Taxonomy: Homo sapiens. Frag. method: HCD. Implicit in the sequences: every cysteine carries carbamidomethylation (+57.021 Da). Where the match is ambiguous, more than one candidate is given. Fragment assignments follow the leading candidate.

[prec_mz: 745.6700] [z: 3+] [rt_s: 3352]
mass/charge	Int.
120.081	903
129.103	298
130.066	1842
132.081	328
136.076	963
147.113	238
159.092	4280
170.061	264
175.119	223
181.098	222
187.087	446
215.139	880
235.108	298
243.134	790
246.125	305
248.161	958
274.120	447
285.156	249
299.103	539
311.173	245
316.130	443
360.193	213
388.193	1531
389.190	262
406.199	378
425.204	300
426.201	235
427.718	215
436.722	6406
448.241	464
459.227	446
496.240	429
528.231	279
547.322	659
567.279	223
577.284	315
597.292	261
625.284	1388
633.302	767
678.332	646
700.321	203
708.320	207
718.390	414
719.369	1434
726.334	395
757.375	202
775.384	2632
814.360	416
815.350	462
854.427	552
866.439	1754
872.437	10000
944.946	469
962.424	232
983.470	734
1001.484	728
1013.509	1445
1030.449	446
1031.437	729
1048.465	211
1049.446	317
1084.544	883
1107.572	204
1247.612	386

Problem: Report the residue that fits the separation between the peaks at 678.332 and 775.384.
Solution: That is a gap of 97.052, so it matches proline (P) (residue mass 97.053).

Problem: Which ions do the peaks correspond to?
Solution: 147.113 [y1 +K], 248.161 [y2 +T], 448.241 [y4 +AE], 577.284 [y5 +E], 678.332 [y6 +T], 775.384 [y7 +P], 388.193 [y7(2+)], 872.437 [y8 +P], 436.722 [y8(2+)], 1001.484 [y9 +E], 285.156 [b3 +LNG], 814.360 [b8], 1048.465 [b10 +FS], 129.103 [y1-H2O], 757.375 [y7-H2O], 854.427 [y8-H2O], 427.718 [y8-H2O(2+)], 983.470 [y9-H2O], 567.279 [b6-NH3], 1030.449 [b10-H2O], 1031.437 [b10-NH3], 235.108 [internal FS], 246.125 [internal SW-CO], 274.120 [internal SW], 316.130 [internal WE], 425.204 [internal EPPT], 496.240 [internal PPTEA], 528.231 [internal PTEAE], 625.284 [internal PPTEAE], 120.081 [immonium F], 159.092 [immonium W]

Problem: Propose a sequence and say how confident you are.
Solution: LNGAEVDDFSWEPPTEAETK
Conf.: very strong, 99%